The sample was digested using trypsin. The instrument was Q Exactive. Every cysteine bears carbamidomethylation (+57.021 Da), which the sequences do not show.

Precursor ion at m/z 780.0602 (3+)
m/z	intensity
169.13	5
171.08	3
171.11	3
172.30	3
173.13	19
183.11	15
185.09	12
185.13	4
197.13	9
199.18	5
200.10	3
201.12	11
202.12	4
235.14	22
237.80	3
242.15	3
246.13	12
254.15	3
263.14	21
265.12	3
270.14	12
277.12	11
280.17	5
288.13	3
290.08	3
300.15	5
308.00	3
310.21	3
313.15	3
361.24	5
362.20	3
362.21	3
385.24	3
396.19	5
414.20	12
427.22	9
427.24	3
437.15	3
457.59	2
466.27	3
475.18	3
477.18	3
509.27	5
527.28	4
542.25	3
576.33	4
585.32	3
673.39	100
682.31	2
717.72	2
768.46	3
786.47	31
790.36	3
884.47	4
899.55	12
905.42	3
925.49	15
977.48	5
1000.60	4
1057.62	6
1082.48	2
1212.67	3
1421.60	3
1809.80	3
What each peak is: y6 at 673.39, y7 at 786.47, a2 at 173.13, b2-18 at 183.11, b3-18 at 270.14, y8 at 899.55, internal PSQT at 414.20, internal SP at 185.09, b2 at 201.12, internal EF at 277.12, internal PSIE at 427.22, y10 at 1057.62, y3 at 361.24, y5 at 576.33, y9 at 1000.60, internal PSQTI at 527.28, internal GTII at 385.24, b6 at 585.32, b13-18 at 1421.60, internal FEC at 437.15, internal PSQ at 313.15, y7-18 at 768.46, internal EC at 290.08
Candidate: VTSPSIEFECMGTIIPSQTIK, near certain, 99%
Modified residues: only the fixed ones; Error: -0.4 ppm; Explained intensity: 59%; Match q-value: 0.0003; Observed mass: 2337.159 Da; Residues the ladder does not order: V1-T2, S3-I6, E7-M11, S17-Q18, T19-K21